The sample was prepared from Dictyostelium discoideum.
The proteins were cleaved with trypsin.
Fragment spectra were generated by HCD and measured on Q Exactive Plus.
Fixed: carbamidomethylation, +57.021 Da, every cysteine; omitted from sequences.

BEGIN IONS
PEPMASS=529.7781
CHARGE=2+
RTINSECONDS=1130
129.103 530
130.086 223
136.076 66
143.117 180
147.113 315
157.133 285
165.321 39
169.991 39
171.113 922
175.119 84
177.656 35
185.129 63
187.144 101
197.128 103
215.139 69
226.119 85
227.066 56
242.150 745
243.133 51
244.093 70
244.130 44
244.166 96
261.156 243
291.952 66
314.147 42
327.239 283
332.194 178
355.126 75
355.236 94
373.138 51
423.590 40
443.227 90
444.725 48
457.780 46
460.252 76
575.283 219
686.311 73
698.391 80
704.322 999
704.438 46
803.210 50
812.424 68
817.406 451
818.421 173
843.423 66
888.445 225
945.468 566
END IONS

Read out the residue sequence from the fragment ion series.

Precursor m/z 529.7781 at 2+ works out to 1057.542 Da neutral mass.

Reading the y ions from the C-terminus, with water plus a proton (19.018) as the start:
y1 147.113: +128.095 = K
y2 261.156: +114.043 = N
y3 332.194: +71.038 = A
y4 460.252: +128.058 = Q
y5 575.283: +115.031 = D
y6 704.322: +129.039 = E
y7 817.406: +113.084 = L/I
y8 888.445: +71.039 = A
y9 945.468: +57.023 = G
Difference between MH+ and the last y ion: 113.08 = L/I

b series, N-terminal end first, starting from the mass of a proton (1.007):
b2 171.113: +170.106 = maybe A + V, or G + L/I; order not shown
b3 242.150: +71.037 = A
b4 355.236: +113.086 = L/I

We match the spectrum to LGAIEDQANK, calculated mass 1057.540 Da. Telling L from I takes more than these masses.

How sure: 0.99
Annotated peaks: y1-H2O 129.10; y1-NH3 130.09; a2 143.12; y1 147.11; int(AI-CO) 157.13; b2 171.11; int(AI) 185.13; int(IE-CO) 215.14; b3 242.15; int(IE) 243.13; int(DQ) 244.09; y2-NH3 244.13; y2 261.16; int(QAN) 314.15; a4 327.24; y3 332.19; int(EDQ-H2O) 355.13; b4 355.24; int(EDQ) 373.14; y4-NH3 443.23; y8(2+) 444.73; y4 460.25; y5 575.28; y6-H2O 686.31; y6 704.32; y7 817.41; y8 888.45; y9 945.47